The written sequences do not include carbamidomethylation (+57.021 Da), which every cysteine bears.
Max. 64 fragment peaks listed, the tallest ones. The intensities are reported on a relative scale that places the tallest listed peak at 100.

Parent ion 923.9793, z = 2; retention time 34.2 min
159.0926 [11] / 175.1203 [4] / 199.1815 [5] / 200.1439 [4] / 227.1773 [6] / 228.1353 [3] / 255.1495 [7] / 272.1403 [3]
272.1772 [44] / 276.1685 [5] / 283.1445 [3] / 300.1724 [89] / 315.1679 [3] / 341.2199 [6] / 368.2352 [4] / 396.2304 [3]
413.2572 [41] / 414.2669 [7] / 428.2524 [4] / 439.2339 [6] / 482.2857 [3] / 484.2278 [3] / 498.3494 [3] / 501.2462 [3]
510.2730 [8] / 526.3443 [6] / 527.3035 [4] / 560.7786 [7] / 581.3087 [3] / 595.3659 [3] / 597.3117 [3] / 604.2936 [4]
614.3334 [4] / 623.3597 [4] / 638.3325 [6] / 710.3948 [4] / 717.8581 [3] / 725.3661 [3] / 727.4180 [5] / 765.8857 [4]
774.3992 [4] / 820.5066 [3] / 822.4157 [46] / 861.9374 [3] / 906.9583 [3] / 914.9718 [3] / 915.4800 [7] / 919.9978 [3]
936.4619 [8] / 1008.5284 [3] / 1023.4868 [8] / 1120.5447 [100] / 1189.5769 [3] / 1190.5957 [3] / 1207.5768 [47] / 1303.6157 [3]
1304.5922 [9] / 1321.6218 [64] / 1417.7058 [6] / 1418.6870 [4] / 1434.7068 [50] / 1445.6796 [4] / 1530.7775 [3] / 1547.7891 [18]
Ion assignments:
mz,ion
159.0926,immonium W
175.1203,y1+
199.1815,internal LL-CO
227.1773,internal LL
228.1353,internal LN
272.1772,a2+
276.1685,y2+
300.1724,b2+
315.1679,internal LNS
341.2199,internal LLN
413.2572,b3+
428.2524,internal LLNS
439.2339,y3+
498.3494,a4+
510.2730,y4+
526.3443,b4+
560.7786,y11++
581.3087,y5+
604.2936,y12++
623.3597,b5-NH3+
638.3325,y6+
710.3948,b6-NH3+
717.8581,y14++
725.3661,y7+
727.4180,b6+
765.8857,y15-NH3++
774.3992,y15++
822.4157,y8+
914.9718,precursor-H2O++
936.4619,y9+
1008.5284,b9-NH3+
1023.4868,y10+
1120.5447,y11+
1189.5769,y12-H2O+
1207.5768,y12+
1303.6157,y13-H2O+
1304.5922,y13-NH3+
1321.6218,y13+
1434.7068,y14+
1530.7775,y15-NH3+
1547.7891,y15+
Proposed sequence: WLLLNSPSNPSGAAYTR
Match probability: 0.99
Bonds covered: 15 of 16
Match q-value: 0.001
Protein's organism: Methylocapsa palsarum
Measured neutral mass: 1845.944 Da

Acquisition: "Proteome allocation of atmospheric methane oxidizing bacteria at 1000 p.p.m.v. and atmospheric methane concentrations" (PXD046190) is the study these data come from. Species listed for the study: Methylocystis rosea SV97 and Methylocapsa palsarum. Sample details: strain: MG08; material: cells from filter culture. Proteins were proteolysed with trypsin. The mass spectrometer used was Orbitrap Exploris 480, with HCD as the fragmentation method.